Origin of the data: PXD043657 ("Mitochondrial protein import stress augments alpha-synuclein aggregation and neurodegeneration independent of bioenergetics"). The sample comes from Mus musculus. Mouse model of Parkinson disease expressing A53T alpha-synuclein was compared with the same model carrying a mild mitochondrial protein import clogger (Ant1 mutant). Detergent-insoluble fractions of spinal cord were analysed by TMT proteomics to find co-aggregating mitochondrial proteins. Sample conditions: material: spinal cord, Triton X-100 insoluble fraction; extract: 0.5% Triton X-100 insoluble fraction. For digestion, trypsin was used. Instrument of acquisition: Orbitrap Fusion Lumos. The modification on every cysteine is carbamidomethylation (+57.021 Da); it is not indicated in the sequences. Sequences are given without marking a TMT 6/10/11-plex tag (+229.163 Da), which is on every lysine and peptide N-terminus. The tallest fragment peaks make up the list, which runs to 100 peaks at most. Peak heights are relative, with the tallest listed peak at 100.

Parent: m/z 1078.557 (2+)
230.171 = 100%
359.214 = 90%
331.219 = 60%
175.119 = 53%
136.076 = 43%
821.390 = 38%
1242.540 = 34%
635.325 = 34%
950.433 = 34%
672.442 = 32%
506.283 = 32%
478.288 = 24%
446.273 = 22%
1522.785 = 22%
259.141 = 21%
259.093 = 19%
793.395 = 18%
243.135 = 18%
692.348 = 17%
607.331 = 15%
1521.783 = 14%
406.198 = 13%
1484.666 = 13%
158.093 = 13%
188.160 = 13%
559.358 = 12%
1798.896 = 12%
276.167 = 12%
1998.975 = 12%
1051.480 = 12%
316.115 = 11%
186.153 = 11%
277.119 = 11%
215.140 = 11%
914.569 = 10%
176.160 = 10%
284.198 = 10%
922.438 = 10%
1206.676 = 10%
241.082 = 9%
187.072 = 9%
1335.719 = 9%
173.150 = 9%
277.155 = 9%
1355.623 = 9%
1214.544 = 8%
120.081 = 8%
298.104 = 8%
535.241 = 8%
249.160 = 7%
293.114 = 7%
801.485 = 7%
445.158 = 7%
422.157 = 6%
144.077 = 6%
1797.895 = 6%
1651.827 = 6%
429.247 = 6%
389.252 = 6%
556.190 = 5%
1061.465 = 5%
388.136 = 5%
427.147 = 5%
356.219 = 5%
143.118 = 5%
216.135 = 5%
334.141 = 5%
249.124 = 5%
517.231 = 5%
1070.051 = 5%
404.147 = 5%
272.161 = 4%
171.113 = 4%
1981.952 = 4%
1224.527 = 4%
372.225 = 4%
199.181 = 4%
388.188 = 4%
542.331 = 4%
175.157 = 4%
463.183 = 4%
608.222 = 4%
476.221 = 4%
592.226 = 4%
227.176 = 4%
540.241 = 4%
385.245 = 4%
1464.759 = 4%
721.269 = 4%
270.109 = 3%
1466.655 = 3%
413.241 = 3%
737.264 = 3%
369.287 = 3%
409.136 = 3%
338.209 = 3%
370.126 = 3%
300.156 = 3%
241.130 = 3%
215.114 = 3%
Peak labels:
175.119,y1+
276.167,y2+
389.252,y3+
446.273,y4+
559.358,y5+
672.442,y6+
801.485,y7+
914.569,y8+
1206.676,y10+
1335.719,y11+
1464.759,y12+
1521.783,y13+
1797.895,y15+
359.214,b1+
506.283,b2+
635.325,b3+
692.348,b4+
821.390,b5+
950.433,b6+
1242.540,b8+
1355.623,b9+
1484.666,b10+
158.093,y1-NH3+
259.141,y2-NH3+
372.225,y3-NH3+
429.247,y4-NH3+
542.331,y5-NH3+
1061.465,b7-H2O+
1224.527,b8-H2O+
1466.655,b10-H2O+
331.219,a1+
478.288,a2+
607.331,a3+
793.395,a5+
922.438,a6+
1214.544,a8+
1070.051,parent-NH3++
143.118,LG-CO internal
171.113,LG internal
187.072,EG internal
199.181,IL-CO internal
215.140,IT internal
227.176,IL internal
241.082,EE-H2O internal
243.135,LE internal
249.124,FE-CO internal
249.160,YL-CO internal
259.093,EE internal
272.161,GIT internal
277.119,FE internal
277.155,YL internal
284.198,ILG internal
293.114,EY internal
298.104,EGE-H2O internal
316.115,EGE internal
334.141,FEG internal
338.209,LEI-H2O internal
356.219,LEI internal
370.126,EEE-H2O internal
385.245,LGIT internal
388.136,EEE internal
388.188,EYL-H2O internal
404.147,EEY-H2O internal
406.198,EYL internal
413.241,EILG internal
422.157,EEY internal
445.158,EGEE internal
463.183,FEGE internal
535.241,EEYL internal
120.081,F immonium
136.076,Y immonium
230.171,whole tag
1522.785,y13+ 13C
1798.896,y15+ 13C
Peptide: EFEGEEEYLEILGITR
How sure: high
Other candidates: nothing close
Modified residues: only the fixed ones | Monoisotopic mass: 2155.0888 Da | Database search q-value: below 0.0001 | Source protein: Limbic system-associated membrane protein (Lsamp, Q8BLK3) | Neutral mass: 2155.099 Da | Order not shown by the fragments: E7-Y8